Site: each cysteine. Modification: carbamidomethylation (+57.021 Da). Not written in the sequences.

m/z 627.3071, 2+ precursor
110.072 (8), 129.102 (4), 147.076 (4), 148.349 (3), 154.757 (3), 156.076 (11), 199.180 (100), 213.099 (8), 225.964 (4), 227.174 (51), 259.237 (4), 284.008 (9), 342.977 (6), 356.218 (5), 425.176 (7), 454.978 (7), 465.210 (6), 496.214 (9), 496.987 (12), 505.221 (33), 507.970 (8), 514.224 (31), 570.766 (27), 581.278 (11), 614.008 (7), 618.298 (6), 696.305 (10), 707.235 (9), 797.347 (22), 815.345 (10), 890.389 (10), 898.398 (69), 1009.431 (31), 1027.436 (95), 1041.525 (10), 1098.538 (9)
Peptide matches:
* LLETTDRPDGH (0.99)
Error: -4.1 ppm
Protein: Importin subunit beta-1 (KPNB1, Q14974)
Protein's organism: Homo sapiens
Neutral mass: 1252.600 Da
Assignments:
110.072 8 imm. H
129.102 4 unassigned
147.076 4 unassigned
148.349 3 unassigned
154.757 3 unassigned
156.076 11 y1
199.180 100 a2
213.099 8 y2
225.964 4 unassigned
227.174 51 b2
259.237 4 unassigned
284.008 9 unassigned
342.977 6 unassigned
356.218 5 b3
425.176 7 y4
454.978 7 unassigned
465.210 6 unassigned
496.214 9 unassigned
496.987 12 unassigned
505.221 33 y9-18^2
507.970 8 unassigned
514.224 31 y9^2
570.766 27 y10^2
581.278 11 y5
614.008 7 unassigned
618.298 6 precursor-18^2
696.305 10 y6
707.235 9 unassigned
797.347 22 y7
815.345 10 unassigned
890.389 10 unassigned
898.398 69 y8
1009.431 31 y9-18
1027.436 95 y9
1041.525 10 b9
1098.538 9 b10

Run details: This one is from Homo sapiens. Fragmented using HCD.